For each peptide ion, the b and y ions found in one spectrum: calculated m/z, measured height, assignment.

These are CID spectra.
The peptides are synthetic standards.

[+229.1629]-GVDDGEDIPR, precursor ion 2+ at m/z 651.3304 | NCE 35
272.172	8	y2
287.192	2	b1
385.256	62	y3
386.260	7	b2
500.283	13	y4
501.287	31	b3
616.314	44	b4
629.325	6	y5
673.335	1	b5
686.347	40	y6
801.374	28	y7
802.378	15	b6
916.401	8	y8
917.405	100	b7
1015.469	2	y9
1030.489	19	b8
1127.542	3	b9

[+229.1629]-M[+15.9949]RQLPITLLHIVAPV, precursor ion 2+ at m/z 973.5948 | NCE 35
543.321	3	b7++
599.863	4	b8++
635.388	1	y6
656.405	15	b9++
724.934	51	b10++
748.472	2	y7
774.449	3	b4
781.476	47	b11++
785.496	6	y14++
831.010	40	b12++
861.556	1	y8
866.529	100	b13++
915.055	6	b14++
984.586	1	b6
1198.718	2	b8
1311.802	9	b9

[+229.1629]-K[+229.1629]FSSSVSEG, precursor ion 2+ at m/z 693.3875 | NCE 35
292.114	2	y3
454.784	7	b4++
498.300	61	b5++
547.834	42	b6++
587.428	8	b1
591.350	35	b7++
652.278	2	y7
655.871	100	b8++
734.497	2	b2
799.347	1	y8
821.529	2	b3
908.561	3	b4
995.593	5	b5
1094.661	7	b6
1181.693	2	b7

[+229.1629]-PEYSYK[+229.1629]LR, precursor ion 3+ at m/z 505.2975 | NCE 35
175.119	12	y1
288.203	1	y2
323.234	1	y3++
404.766	4	y4++
448.282	4	y5++
456.266	31	b2
529.813	43	y6++
594.335	4	y7++
613.845	100	b6++
619.329	9	b3
670.387	66	b7++
706.361	9	b4
869.424	1	b5
895.556	1	y5

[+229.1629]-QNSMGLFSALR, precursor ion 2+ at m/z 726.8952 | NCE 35
288.203	10	y2
358.229	35	b1
359.240	15	y3
446.272	15	y4
447.747	2	y8++
472.272	27	b2
491.263	15	y9++
548.284	8	y10++
559.304	21	b3
593.341	35	y5
690.344	54	b4
706.425	52	y6
747.366	42	b5
763.446	33	y7
860.450	71	b6
894.487	31	y8
981.519	38	y9
1007.518	42	b7
1094.550	23	b8
1095.562	100	y10
1165.587	44	b9
1278.671	67	b10

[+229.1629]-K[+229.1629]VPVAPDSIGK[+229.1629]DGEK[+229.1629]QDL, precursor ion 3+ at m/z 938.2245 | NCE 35
343.752	2	b2++
441.812	6	b4++
477.331	6	b5++
583.371	9	b7++
587.428	49	b1
626.887	8	b8++
683.429	4	b9++
686.497	36	b2
695.901	6	y8++
711.940	4	b10++
724.411	13	y9++
732.445	21	y4
780.953	6	y10++
783.549	6	b3
824.470	100	y11++
861.488	8	y5
881.983	32	y12++
882.618	23	b4
890.569	17	b11++
918.509	53	y6
948.082	53	b12++
953.655	17	b5
966.028	8	y14++
976.593	13	b13++
1015.562	8	y15++
1033.536	11	y7
1041.114	13	b14++
1064.089	42	y16++
1113.623	19	y17++
1165.734	45	b7
1252.767	4	b8
1283.772	4	b16++
1365.851	4	b9
1447.816	6	y9
1647.932	4	y11
1860.011	2	y13

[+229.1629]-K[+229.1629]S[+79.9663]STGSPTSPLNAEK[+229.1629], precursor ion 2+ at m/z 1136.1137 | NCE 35
376.276	4	y1
505.318	2	y2
576.355	1	y3
587.428	3	b1
690.398	2	y4
900.535	6	y6
948.479	5	b14++
987.567	3	y7
999.528	2	b5
1088.615	100	y8
1185.668	6	y9
1272.700	1	y10
1329.721	2	y11
1517.801	2	y13

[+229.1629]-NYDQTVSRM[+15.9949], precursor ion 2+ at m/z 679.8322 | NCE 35
344.213	6	b1
597.309	19	b8++
622.303	100	b3
737.361	38	y6
851.410	6	b5
852.388	6	y7
950.478	12	b6

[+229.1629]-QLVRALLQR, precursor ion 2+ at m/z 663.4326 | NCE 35
358.229	24	b1
363.745	6	b4++
399.263	6	b5++
455.805	6	b6++
471.313	18	b2
484.822	6	y8++
512.347	18	b7++
529.346	12	y4
570.381	18	b3
576.377	76	b8++
600.383	41	y5
726.482	18	b4
797.519	6	b5
910.604	12	b6
968.636	12	y8
1023.688	18	b7
1151.746	100	b8

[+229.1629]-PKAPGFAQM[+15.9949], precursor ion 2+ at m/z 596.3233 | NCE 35
294.112	7	y2
365.149	7	y3
414.252	5	b6++
433.215	2	y8++
449.771	14	b7++
455.318	24	b2
512.217	7	y4
513.800	100	b8++
526.355	76	b3
569.239	29	y5
666.292	71	y6
680.429	7	b5
737.329	26	y7
827.498	29	b6
898.535	43	b7
1026.593	14	b8

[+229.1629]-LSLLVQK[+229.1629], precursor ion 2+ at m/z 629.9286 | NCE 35
343.254	50	b1
376.276	53	y1
430.286	50	b2
504.334	83	y2
543.370	72	b3
603.403	100	y3
656.454	91	b4
716.487	73	y4
755.523	66	b5
829.571	33	y5
883.581	30	b6
916.603	91	y6

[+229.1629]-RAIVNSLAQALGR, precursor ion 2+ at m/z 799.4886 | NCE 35
345.224	6	y3
364.724	2	y7++
386.271	31	b1
416.262	6	y4
435.772	4	b6++
457.308	14	b2
492.314	6	b7++
527.832	14	b8++
544.320	6	y5
570.393	12	b3
571.338	6	y11++
591.861	82	b9++
606.857	4	y12++
615.357	16	y6
627.380	100	b10++
669.461	10	b4
683.922	53	b11++
712.433	53	b12++
728.441	12	y7
783.504	37	b5
815.473	18	y8
870.536	16	b6
929.516	14	y9
983.620	14	b7
1028.585	24	y10
1054.657	16	b8
1141.669	29	y11
1182.716	10	b9
1212.706	92	y12
1253.753	18	b10
1366.837	12	b11
1423.858	35	b12

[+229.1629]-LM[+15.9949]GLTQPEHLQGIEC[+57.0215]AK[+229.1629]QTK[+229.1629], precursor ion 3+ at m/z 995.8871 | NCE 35
477.323	12	y2
597.357	12	y6++
605.382	12	y3
626.831	25	b9++
660.395	12	b4
683.374	12	b10++
746.932	12	y9++
747.403	25	b11++
775.914	12	b12++
810.961	12	y10++
832.456	12	b13++
867.503	25	y11++
889.501	38	b6
896.977	12	b14++
936.032	62	y12++
962.640	12	y4
976.992	25	b15++
1049.080	100	y14++
1115.597	25	b8
1163.633	38	y16++
1191.140	25	b17++
1193.708	25	y6
1248.686	38	y18++
1255.169	12	b18++
1305.693	12	b19++
1322.204	12	y19++
1322.750	50	y7
1492.856	38	y9
1493.798	25	b11

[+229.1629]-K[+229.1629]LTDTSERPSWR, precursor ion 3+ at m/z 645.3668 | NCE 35
351.196	8	y5++
361.198	1	y2
401.284	2	b3++
415.717	2	y6++
458.797	9	b4++
459.233	6	y7++
509.757	100	y8++
545.283	10	y4
552.837	1	b6++
567.270	4	y9++
587.428	7	b1
617.358	10	b7++
617.794	9	y10++
674.336	6	y11++
695.409	7	b8++
701.384	1	y5
743.935	1	b9++
787.451	2	b10++
801.560	2	b3
880.491	7	b11++
916.587	33	b4
917.459	17	y7
1018.506	2	y8
1133.533	2	y9
1233.709	3	b7
1234.581	1	y10